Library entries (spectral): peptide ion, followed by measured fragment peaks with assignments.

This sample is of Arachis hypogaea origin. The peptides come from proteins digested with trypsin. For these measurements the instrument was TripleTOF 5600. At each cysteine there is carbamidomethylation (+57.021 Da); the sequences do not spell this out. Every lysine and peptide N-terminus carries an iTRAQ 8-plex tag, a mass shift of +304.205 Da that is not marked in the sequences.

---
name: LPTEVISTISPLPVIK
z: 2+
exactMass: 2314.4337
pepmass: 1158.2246
peak_mz: [143.10, 145.11, 147.11, 189.09, 201.18, 203.19, 219.19, 264.10, 266.11, 305.20, 369.20, 379.16, 381.17, 383.16, 385.17, 399.18, 401.17, 418.29, 427.21, 451.31, 507.27, 531.37, 564.39, 581.36, 683.36, 711.36, 713.49, 731.47, 731.50, 735.45, 736.48, 745.43, 760.53, 790.47, 790.52, 844.51, 845.59, 937.55, 947.59, 948.08, 948.11, 949.14, 957.59, 970.68, 976.65, 1051.61, 1053.59, 1057.67, 1057.68, 1057.69, 1107.66, 1108.70, 1110.10, 1110.13, 1110.66, 1168.63, 1170.77, 1258.73, 1282.70, 1358.86, 1363.79, 1430.76, 1471.93, 1476.94]
height: [10, 5, 3, 3, 8, 4, 9, 3, 3, 7, 4, 11, 11, 26, 9, 5, 8, 36, 3, 17, 7, 3, 5, 3, 4, 5, 3, 3, 3, 4, 3, 4, 9, 15, 3, 5, 4, 3, 100, 36, 39, 6, 4, 3, 3, 4, 5, 3, 3, 6, 5, 4, 22, 23, 9, 3, 4, 3, 5, 5, 5, 4, 3, 4]
ion: [null, null, null, null, null, null, null, null, null, null, null, null, null, null, null, null, null, "b1", null, "y1", null, null, "y2", null, null, null, null, null, null, null, "y11(2+)", "b4", "y4", null, null, "b5", null, null, null, null, null, null, "b6", null, null, null, null, null, null, "y7", null, null, null, null, null, null, "y8", "b9", null, "y10", null, null, "y11", null]
Confidence: 0.99

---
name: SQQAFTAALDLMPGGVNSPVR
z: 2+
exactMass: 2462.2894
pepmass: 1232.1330
peak_mz: [145.10, 159.10, 163.10, 175.12, 201.18, 262.15, 305.20, 362.23, 365.19, 371.16, 392.24, 434.20, 447.32, 451.31, 467.23, 475.32, 500.27, 520.30, 555.29, 574.26, 588.41, 620.39, 645.42, 648.36, 691.37, 694.35, 698.41, 719.41, 767.31, 808.50, 835.29, 838.47, 865.46, 866.45, 882.48, 899.50, 909.54, 923.49, 958.53, 967.50, 978.49, 997.47, 1013.56, 1058.64, 1059.54, 1097.54, 1126.55, 1127.63, 1222.68, 1223.16, 1310.64, 1337.69, 1338.71, 1354.74, 1367.68, 1425.76, 1467.72, 1496.77, 2462.38]
height: [9, 8, 8, 7, 9, 22, 11, 25, 6, 7, 16, 9, 16, 13, 6, 22, 8, 7, 7, 7, 8, 8, 11, 14, 7, 20, 6, 9, 5, 6, 5, 5, 9, 29, 29, 6, 6, 6, 6, 11, 7, 7, 8, 6, 7, 7, 14, 12, 19, 18, 9, 9, 8, 11, 11, 14, 8, 9, 100]
ion: [null, null, null, "y1", null, null, null, null, null, null, "b1", null, null, null, null, null, null, "b2", "y5-NH3", null, null, null, null, "b3", null, null, null, "b4", null, null, null, null, "y9-NH3", null, "y9", null, null, null, null, "b6", null, null, null, null, null, null, null, null, "b9", "precursor-H2O(2+)", null, "b10", null, "y13", null, "y14", null, "y15", null]
Confidence: 0.90

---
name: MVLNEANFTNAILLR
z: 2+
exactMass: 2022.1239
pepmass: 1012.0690
peak_mz: [136.08, 138.04, 141.09, 145.10, 147.11, 159.10, 163.10, 190.12, 201.18, 203.18, 219.19, 255.09, 259.10, 305.21, 375.25, 376.25, 384.25, 418.29, 420.23, 436.24, 436.25, 436.26, 436.27, 439.24, 451.32, 507.33, 535.31, 535.32, 544.33, 548.37, 605.35, 648.41, 654.32, 704.43, 722.34, 725.35, 755.39, 762.45, 775.44, 837.39, 888.55, 891.48, 947.58, 962.53, 963.56, 1003.55, 1016.61, 1087.62, 1107.60, 1131.63, 1132.70, 1156.55, 1261.68, 1328.78, 1375.70, 1375.74, 1375.75, 1375.77, 1385.60, 1464.75, 1488.77, 1488.80, 1488.84, 2022.22]
height: [28, 50, 39, 29, 36, 39, 49, 47, 46, 29, 57, 93, 35, 54, 32, 46, 29, 38, 28, 32, 93, 61, 82, 36, 68, 40, 82, 39, 46, 46, 33, 53, 27, 28, 46, 32, 28, 35, 28, 33, 33, 33, 40, 43, 35, 82, 44, 40, 35, 38, 39, 36, 33, 33, 43, 47, 28, 75, 71, 41, 67, 43, 46, 100]
ion: [null, null, null, null, null, null, null, null, null, null, null, null, null, null, null, null, null, null, null, null, null, "b1", null, null, null, "a2", null, "b2", null, null, null, "b3", null, null, null, null, null, "b4", null, null, null, "b5", "y8", "b6", null, "precursor-NH3(2+)", null, null, null, null, null, null, "y11", null, null, "y12", null, null, null, null, null, "y13", null, null]
Confidence: 0.99

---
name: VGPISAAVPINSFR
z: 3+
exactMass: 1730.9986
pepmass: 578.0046
peak_mz: [110.07, 136.07, 141.10, 143.10, 145.10, 147.11, 158.09, 159.09, 160.09, 175.12, 183.15, 201.18, 201.19, 219.20, 304.23, 305.21, 305.21, 323.22, 325.19, 362.23, 374.24, 376.24, 376.25, 376.29, 388.28, 404.28, 404.30, 406.26, 418.30, 447.32, 451.31, 451.32, 461.30, 475.32, 477.31, 505.28, 506.24, 516.29, 523.25, 548.38, 564.39, 566.27, 614.38, 618.36, 622.38, 636.34, 647.44, 671.45, 693.43, 716.37, 733.37, 733.39, 733.41, 733.44, 740.42, 740.46, 740.46, 740.47, 748.43, 758.45, 790.43, 829.51, 832.48, 900.54]
height: [39, 48, 18, 20, 29, 24, 26, 33, 16, 30, 34, 49, 18, 32, 18, 21, 46, 12, 11, 11, 11, 11, 12, 17, 11, 87, 15, 11, 21, 11, 44, 44, 100, 26, 14, 14, 11, 11, 25, 17, 13, 14, 17, 18, 16, 13, 10, 14, 11, 17, 23, 63, 56, 12, 13, 11, 11, 11, 14, 13, 20, 21, 16, 27]
ion: [null, null, null, null, null, null, "y1-NH3", null, null, "y1", null, null, null, null, null, null, "tag ion", null, null, null, null, null, null, "a1", null, "b1", null, null, null, null, null, null, "b2", null, null, null, "y4-NH3", null, "y4", null, null, null, null, null, null, "y5", null, "b4", null, "y6-NH3", null, "y6", null, null, null, null, "b5-H2O", null, null, null, null, "b6", "y7", "b7"]
Confidence: 0.99

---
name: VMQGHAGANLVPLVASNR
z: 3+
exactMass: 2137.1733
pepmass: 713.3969
peak_mz: [110.07, 138.04, 141.09, 143.10, 145.10, 145.11, 147.11, 160.09, 161.11, 163.11, 175.12, 183.15, 201.18, 203.18, 211.14, 215.14, 219.19, 221.20, 255.09, 257.09, 259.09, 305.20, 305.21, 305.22, 323.22, 359.17, 399.21, 404.28, 434.25, 445.17, 447.23, 451.32, 546.30, 585.80, 595.86, 659.39, 663.39, 720.39, 720.41, 756.41, 756.43, 756.46, 811.49, 829.46, 831.49, 851.50, 855.52, 857.46, 857.47, 875.45, 912.54, 928.50, 983.55, 985.53, 1089.59, 1098.59, 1125.58, 1169.60, 1169.63, 1171.62, 1188.66, 1255.68, 1281.74, 1283.67]
height: [51, 10, 23, 14, 17, 18, 18, 10, 10, 14, 17, 18, 46, 19, 14, 9, 33, 13, 13, 36, 100, 12, 19, 10, 22, 9, 12, 32, 11, 10, 10, 27, 14, 20, 9, 13, 9, 13, 16, 10, 58, 41, 17, 13, 10, 16, 15, 23, 11, 10, 10, 13, 10, 17, 9, 25, 9, 13, 18, 22, 10, 10, 10, 14]
ion: ["imm H", null, null, null, null, null, null, null, null, null, "y1", null, null, null, null, null, null, null, null, null, null, null, "tag ion", null, null, "y3-NH3", null, "b1", null, null, "y4", null, "y5", "b9(2+)", null, "y6", "b3", null, "b4", null, "y7", null, null, "a5", null, null, "y8", "b5", null, null, null, "b6", null, "b7", null, null, null, null, null, null, null, "a10", "y13", "b10"]
Confidence: 0.99